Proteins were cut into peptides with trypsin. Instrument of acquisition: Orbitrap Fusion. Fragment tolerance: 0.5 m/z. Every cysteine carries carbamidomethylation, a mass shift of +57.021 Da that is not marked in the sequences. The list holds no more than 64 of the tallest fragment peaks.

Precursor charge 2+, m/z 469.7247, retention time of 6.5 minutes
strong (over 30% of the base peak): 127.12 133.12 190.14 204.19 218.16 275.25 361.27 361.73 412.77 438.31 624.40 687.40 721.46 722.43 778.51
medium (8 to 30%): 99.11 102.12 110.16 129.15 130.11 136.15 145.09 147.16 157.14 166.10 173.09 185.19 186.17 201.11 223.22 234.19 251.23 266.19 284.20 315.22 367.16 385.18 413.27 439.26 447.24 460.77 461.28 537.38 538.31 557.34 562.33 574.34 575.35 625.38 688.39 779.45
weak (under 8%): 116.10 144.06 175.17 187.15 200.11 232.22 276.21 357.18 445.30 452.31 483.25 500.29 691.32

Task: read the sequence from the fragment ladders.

The precursor appears at m/z 469.7247 with charge 2+; its neutral mass is 937.435 Da.

y ions in order from the C-terminus, measured from water plus a proton (19.018):
y1 147.16: +128.14 = K/Q
y2 204.19: +57.03 = G
y3 275.25: +71.06 = A
y4 438.31: +163.06 = Y
y5 537.38: +99.07 = V
y6 624.40: +87.02 = S
y7 721.46: +97.06 = P
y8 778.51: +57.05 = G
Mass difference, last y ion to MH+: 159.93 = C(+57.02)

The b-ion series, read from the N-terminus, with a start of 1.007 (one proton):
b2 218.16: +217.15 = a gap (could be C(+57.02) + G, in either order)
b3 315.22: +97.06 = P

Assigned peptide CGPSVYAGK, theoretical mass 937.433 Da. These steps cannot tell K from Q.

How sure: very strong, 99%
Explained peaks:
- y1, 147.16
- y2, 204.19
- y3, 275.25
- y4, 438.31
- y5, 537.38
- y6, 624.40
- y7, 721.46
- y7++, 361.27
- y8, 778.51
- b2, 218.16
- b3, 315.22
- y1-H2O, 129.15
- b2-H2O, 200.11
- b5-H2O, 483.25
- a1, 133.12
- a2, 190.14
- parent-H2O++, 460.77
- immonium Y, 136.15
- y4 13C, 439.26
- y5 13C, 538.31
- y6 13C, 625.38
- y7 13C, 722.43
- y8 13C, 779.45